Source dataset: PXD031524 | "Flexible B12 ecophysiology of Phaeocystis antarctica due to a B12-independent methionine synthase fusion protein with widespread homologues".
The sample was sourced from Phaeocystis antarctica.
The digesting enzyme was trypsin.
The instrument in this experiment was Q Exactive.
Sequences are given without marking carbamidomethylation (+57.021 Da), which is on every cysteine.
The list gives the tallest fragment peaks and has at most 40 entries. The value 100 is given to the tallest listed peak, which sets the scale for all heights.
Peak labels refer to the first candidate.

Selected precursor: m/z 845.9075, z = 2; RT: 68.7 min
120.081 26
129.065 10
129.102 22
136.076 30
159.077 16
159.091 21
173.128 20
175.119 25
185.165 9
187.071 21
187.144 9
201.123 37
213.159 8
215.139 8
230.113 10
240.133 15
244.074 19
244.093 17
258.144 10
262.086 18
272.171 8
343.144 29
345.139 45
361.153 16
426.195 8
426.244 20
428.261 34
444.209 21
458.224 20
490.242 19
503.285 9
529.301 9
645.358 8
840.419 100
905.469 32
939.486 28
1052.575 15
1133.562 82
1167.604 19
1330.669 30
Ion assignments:
ion	m/z
y1	175.119
y2	272.171
y4	428.261
y8	840.419
y9	939.486
y10	1052.575
y11	1167.604
y12	1330.669
b2	262.086
b3	361.153
b2-H2O	244.074
b3-H2O	343.144
internal TV-CO	173.128
internal LV-CO	185.165
internal TV	201.123
internal LV	213.159
Imm-Y	136.076
Proposed peptides:
#1 CTVYDLVPAEDGVPR 0.99
Precursor error: -1.6 ppm
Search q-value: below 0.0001
Protein match: Tudor domain-containing protein (PANT1444_LOCUS20298, A0A7S0I494)
Species: Phaeocystis antarctica